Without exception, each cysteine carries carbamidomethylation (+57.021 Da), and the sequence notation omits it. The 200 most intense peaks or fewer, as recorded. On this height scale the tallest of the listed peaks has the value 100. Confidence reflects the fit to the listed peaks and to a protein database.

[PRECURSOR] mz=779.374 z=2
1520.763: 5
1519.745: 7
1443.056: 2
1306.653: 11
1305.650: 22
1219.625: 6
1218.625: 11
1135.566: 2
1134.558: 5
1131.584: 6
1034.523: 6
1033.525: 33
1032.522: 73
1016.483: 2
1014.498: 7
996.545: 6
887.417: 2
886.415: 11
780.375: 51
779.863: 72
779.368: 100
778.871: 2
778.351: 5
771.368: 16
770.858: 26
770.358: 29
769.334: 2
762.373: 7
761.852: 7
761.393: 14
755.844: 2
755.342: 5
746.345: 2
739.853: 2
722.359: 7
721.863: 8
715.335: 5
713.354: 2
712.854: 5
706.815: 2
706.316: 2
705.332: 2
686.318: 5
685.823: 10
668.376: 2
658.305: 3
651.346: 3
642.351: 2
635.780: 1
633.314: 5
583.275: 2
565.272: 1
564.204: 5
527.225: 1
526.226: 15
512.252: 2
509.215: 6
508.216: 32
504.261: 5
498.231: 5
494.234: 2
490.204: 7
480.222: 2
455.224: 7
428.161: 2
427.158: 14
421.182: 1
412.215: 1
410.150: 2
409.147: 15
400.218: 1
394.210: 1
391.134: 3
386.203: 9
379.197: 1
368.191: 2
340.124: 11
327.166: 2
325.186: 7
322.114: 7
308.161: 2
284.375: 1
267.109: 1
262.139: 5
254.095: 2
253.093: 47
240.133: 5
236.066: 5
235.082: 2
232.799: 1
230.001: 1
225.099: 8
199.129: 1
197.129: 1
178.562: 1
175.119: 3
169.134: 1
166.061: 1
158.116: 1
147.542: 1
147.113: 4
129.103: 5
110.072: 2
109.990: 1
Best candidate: DHSSVPSSKEELDK
Confidence: 0.99
Chemical formula: C64H104N18O27 | Protein match: N-acyl-phosphatidylethanolamine-hydrolyzing phospholipase D (NAPEPLD, Q6IQ20) | Residues: 89-102
Fragment annotation: 110.07 H immonium; 129.10 y1-H2O; 147.11 y1; 169.13 int(VP-CO); 197.13 int(VP); 225.10 a2; 235.08 b2-H2O; 253.09 b2; 254.10 b2 iso1; 262.14 y2; 322.11 b3-H2O; 340.12 b3; 400.22 int(PSSK); 409.15 b4-H2O; 410.15 b4-H2O iso1; 427.16 b4; 428.16 b4 iso1; 498.23 a5; 504.26 y4; 508.22 b5-H2O; 509.22 b5-H2O iso1; 526.23 b5; 527.23 b5 iso1; 633.31 y5; 658.31 int(PSSKEE); 706.32 b13(2+); 706.82 b13(2+) iso1; 712.85 y13-H2O(2+); 713.35 y13-H2O(2+) iso1; 721.86 y13(2+); 722.36 y13(2+) iso1; 761.39 y6; 770.36 p-H2O(2+); 770.86 p-H2O(2+) iso1; 779.37 p(2+); 779.86 p(2+) iso1; 1014.50 y9-H2O; 1032.52 y9; 1033.53 y9 iso1; 1034.52 y9 iso2; 1131.58 y10; 1218.63 y11; 1219.63 y11 iso1; 1305.65 y12; 1306.65 y12 iso1

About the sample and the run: The sample originates from Homo sapiens. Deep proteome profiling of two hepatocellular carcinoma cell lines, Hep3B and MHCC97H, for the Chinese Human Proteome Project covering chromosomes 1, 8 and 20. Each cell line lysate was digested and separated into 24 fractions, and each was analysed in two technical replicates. Experimental condition: run type: fraction series; strain: MHCC97H; material: cells; health: hepatocellular carcinoma; method: Q Exactive, data-dependent LC-MS/MS; fraction: fraction 15. The technique used to fragment the peptides was HCD.